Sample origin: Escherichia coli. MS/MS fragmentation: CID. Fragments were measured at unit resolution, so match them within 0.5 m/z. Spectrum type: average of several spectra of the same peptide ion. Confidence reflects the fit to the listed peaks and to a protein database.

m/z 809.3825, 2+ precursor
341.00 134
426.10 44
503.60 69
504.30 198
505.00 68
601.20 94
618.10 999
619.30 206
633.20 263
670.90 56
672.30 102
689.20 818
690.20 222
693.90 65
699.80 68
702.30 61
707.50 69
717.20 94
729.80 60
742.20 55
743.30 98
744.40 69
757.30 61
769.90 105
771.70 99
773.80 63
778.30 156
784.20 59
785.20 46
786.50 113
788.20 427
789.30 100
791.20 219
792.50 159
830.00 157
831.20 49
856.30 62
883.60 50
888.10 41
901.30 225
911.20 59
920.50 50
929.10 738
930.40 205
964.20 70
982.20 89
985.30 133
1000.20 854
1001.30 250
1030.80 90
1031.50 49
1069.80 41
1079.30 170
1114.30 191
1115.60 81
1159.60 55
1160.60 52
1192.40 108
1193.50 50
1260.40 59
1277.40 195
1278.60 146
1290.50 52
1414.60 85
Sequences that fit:
1) DVLMEEIVANYHAN, 99%
Modifications: none
Source protein: Phosphate acetyltransferase (pta, P0A9M8)
Location: 85-98
Taxon: Escherichia coli
Peak assignments: 341.00 y3, 504.30 y4, 601.20 y5-NH3, 618.10 y5, 689.20 y6, 690.20 y6 13C, 702.30 y12²⁺, 717.20 b6, 788.20 y7, 789.30 y7 13C, 830.00 b7, 901.30 y8, 911.20 b8-H2O, 929.10 b8, 982.20 b9-H2O, 1000.20 b9, 1001.30 b9 13C, 1114.30 b10, 1260.40 b11-NH3, 1277.40 b11, 1278.60 b11 13C, 1290.50 y11, 1414.60 b12